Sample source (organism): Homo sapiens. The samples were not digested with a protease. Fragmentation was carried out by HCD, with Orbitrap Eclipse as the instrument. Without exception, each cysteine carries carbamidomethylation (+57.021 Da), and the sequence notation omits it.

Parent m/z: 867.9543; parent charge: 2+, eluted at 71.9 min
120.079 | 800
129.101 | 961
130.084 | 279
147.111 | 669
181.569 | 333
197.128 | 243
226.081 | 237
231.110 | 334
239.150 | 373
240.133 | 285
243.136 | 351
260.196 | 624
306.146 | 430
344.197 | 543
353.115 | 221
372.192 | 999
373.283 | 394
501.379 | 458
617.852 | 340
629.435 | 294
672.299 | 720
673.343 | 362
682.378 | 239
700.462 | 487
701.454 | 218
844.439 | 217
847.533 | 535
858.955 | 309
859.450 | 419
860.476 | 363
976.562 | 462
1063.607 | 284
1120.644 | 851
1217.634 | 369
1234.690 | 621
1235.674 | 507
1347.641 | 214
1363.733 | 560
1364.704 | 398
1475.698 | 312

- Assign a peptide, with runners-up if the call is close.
  [-17.0265]-QFIENGSEFAQKLLK (0.99)

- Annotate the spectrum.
  y1 (147.111), y2 (260.196), y3 (373.283), y4 (501.379), y5 (629.435), y6 (700.462), y7 (847.533), y9 (1063.607), y10 (1120.644), y11 (1234.690), y11^2 (617.852), y12 (1363.733), y12^2 (682.378), b3 (372.192), b6 (672.299), b13 (1475.698), y1-H2O (129.101), y1-NH3 (130.084), y11-NH3 (1217.634), a2 (231.110), a3 (344.197), p-H2O^2 (858.955), p-NH3^2 (859.450), int. IE (243.136), immonium F (120.079)

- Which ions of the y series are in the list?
  y1, y2, y3, y4, y5, y6, y7, y9, y10, y11 and y12.